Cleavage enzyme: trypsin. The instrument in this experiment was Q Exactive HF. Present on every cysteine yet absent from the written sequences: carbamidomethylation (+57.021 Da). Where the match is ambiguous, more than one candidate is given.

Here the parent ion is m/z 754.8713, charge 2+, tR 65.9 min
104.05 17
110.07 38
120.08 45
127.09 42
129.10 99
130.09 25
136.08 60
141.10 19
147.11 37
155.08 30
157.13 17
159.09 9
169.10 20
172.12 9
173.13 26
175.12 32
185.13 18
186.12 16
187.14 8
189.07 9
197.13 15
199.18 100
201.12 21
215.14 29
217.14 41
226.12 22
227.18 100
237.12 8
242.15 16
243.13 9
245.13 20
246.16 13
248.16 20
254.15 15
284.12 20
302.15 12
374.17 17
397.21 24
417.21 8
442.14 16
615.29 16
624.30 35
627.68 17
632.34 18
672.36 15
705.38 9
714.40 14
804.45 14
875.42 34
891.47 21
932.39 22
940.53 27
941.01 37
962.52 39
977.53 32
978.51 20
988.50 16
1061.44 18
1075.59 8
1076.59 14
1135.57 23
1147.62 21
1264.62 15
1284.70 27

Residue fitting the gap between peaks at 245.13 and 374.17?
A gap of 129.04 fits glutamate (E), residue mass 129.04.

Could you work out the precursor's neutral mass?
1507.728 Da, i.e. (m/z − 1.00728) × 2.

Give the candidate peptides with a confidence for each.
{"MLEFINEGETVAR": "99%"}

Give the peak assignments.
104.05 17 M immonium
110.07 38 n/a
120.08 45 F immonium
127.09 42 n/a
129.10 99 n/a
130.09 25 n/a
136.08 60 n/a
141.10 19 n/a
147.11 37 n/a
155.08 30 n/a
157.13 17 n/a
159.09 9 n/a
169.10 20 n/a
172.12 9 n/a
173.13 26 n/a
175.12 32 y1
185.13 18 n/a
186.12 16 n/a
187.14 8 n/a
189.07 9 n/a
197.13 15 n/a
199.18 100 n/a
201.12 21 n/a
215.14 29 n/a
217.14 41 a2
226.12 22 n/a
227.18 100 n/a
237.12 8 n/a
242.15 16 n/a
243.13 9 n/a
245.13 20 b2
246.16 13 y2
248.16 20 n/a
254.15 15 n/a
284.12 20 n/a
302.15 12 n/a
374.17 17 b3
397.21 24 n/a
417.21 8 n/a
442.14 16 n/a
615.29 16 n/a
624.30 35 y11-NH3++
627.68 17 n/a
632.34 18 y6
672.36 15 n/a
705.38 9 n/a
714.40 14 n/a
804.45 14 n/a
875.42 34 y8
891.47 21 n/a
932.39 22 n/a
940.53 27 n/a
941.01 37 n/a
962.52 39 n/a
977.53 32 n/a
978.51 20 n/a
988.50 16 y9
1061.44 18 n/a
1075.59 8 n/a
1076.59 14 n/a
1135.57 23 y10
1147.62 21 n/a
1264.62 15 y11
1284.70 27 n/a

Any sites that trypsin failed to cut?
It has none.

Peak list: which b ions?
b2 and b3.

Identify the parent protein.
GYF domain-containing protein (DPMN_000703, A0A9D4MK93), residues 138 to 150.